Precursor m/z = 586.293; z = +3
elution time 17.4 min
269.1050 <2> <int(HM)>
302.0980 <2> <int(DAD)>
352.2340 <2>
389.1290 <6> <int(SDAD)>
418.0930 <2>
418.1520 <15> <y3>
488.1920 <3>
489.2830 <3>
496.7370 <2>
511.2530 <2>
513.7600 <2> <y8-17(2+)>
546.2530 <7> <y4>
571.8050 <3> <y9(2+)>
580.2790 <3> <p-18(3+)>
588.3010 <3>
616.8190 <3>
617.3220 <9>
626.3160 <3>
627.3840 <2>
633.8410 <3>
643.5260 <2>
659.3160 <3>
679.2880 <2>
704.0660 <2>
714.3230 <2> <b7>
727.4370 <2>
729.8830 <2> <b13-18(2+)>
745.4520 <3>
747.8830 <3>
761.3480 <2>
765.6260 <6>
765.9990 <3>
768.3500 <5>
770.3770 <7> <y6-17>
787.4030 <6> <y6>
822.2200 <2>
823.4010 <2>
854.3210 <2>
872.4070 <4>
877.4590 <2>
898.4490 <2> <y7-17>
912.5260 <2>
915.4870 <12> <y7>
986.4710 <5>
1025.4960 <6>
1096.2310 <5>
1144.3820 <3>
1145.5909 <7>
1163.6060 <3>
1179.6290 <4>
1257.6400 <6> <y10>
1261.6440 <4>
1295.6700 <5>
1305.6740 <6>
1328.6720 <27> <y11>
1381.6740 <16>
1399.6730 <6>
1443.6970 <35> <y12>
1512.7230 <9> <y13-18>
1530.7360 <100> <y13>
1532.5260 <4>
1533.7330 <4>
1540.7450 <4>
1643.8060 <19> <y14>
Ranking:
  [Acetyl]-ALSDADVQKQIKHMM | 99%
Formula: C74H125N21O24S2
Intensity explained: 62%
Cleavages seen: 11 of 14
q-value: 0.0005
Organism: Mus musculus
Precursor neutral mass: 1755.857 Da
Order taken from the database: Q10-I11, H13-M15

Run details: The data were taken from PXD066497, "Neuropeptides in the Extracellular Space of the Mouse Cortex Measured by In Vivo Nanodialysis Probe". organism=Mus musculus. Neuropeptides in the extracellular space of mouse primary somatosensory cortex were sampled in vivo with a membrane-free silicon nanodialysis probe and analysed by LC-MS (DDA-PASEF discovery, PRM-PASEF targeted). Somatosensory cortex tissue extracts were analysed by DDA to build a spectral library and to compare peptides with local mRNA expression. The experiment did not involve protease digestion of the sample. Instrument of acquisition: timsTOF Pro.